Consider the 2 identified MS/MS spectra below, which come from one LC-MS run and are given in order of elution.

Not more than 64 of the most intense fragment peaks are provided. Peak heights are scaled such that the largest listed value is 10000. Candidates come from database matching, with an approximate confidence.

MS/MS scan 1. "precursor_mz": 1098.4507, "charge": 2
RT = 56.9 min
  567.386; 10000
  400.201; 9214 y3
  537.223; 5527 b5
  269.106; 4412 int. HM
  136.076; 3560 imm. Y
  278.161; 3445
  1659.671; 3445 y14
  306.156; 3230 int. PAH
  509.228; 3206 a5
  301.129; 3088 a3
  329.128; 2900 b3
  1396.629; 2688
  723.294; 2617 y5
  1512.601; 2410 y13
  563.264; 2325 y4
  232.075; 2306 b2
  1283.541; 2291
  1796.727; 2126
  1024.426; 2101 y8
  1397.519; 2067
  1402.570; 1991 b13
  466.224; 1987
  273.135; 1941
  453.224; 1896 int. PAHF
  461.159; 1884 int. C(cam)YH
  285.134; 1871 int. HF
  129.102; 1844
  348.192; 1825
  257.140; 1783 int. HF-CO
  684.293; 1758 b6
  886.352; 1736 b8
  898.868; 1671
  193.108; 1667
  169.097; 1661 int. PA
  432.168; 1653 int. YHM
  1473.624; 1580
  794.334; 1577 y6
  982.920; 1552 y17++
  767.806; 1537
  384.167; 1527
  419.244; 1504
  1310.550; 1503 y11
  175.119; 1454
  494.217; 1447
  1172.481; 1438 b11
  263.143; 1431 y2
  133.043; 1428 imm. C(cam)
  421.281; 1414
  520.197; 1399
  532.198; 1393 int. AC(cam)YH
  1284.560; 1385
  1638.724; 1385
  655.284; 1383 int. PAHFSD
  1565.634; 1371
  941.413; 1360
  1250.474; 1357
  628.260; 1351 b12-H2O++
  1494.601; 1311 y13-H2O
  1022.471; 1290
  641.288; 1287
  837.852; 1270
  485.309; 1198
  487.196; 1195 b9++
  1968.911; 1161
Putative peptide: (carb)-GMPAHFSDSAQTEAC(cam)YHML
ID confidence: high
Organism: Homo sapiens
Observed mass: 2194.887 Da

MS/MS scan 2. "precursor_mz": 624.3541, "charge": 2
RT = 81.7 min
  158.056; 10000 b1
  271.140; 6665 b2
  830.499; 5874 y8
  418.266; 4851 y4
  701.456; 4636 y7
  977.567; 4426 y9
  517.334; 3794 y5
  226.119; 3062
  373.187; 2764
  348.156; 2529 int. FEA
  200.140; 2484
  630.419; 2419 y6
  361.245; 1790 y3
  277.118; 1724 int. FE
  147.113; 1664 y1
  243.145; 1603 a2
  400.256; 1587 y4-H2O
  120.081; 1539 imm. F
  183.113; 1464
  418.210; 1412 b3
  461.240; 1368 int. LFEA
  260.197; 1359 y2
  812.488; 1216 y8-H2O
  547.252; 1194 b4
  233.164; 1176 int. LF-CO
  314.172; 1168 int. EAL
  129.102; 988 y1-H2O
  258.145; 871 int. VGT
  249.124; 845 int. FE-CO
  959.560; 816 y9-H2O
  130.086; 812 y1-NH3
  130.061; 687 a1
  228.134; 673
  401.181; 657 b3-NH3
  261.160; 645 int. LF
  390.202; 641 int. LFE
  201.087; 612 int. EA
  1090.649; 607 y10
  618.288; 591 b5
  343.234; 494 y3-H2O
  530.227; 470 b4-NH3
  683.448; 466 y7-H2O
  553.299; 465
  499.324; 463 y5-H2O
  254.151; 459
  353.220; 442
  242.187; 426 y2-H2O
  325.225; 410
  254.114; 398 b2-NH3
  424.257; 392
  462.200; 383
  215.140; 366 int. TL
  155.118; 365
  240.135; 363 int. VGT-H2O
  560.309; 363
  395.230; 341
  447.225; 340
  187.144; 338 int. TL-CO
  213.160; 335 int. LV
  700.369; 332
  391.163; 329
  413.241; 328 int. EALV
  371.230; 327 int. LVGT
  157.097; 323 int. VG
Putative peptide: (carb)-NLFEALVGTLK
ID confidence: high
Organism: Homo sapiens
Observed mass: 1246.694 Da

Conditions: Organism of origin: Homo sapiens. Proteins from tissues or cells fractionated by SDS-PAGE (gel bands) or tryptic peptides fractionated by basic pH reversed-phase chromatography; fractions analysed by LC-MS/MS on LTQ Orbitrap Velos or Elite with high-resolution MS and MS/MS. The sample: clinical group: histologically normal; time: adult; material: CD4+ T cells; extract: basic reversed-phase peptide fractionation; method: basic reversed-phase fractionation, LTQ Orbitrap Elite; fraction: 03. Fragment ions were generated by HCD.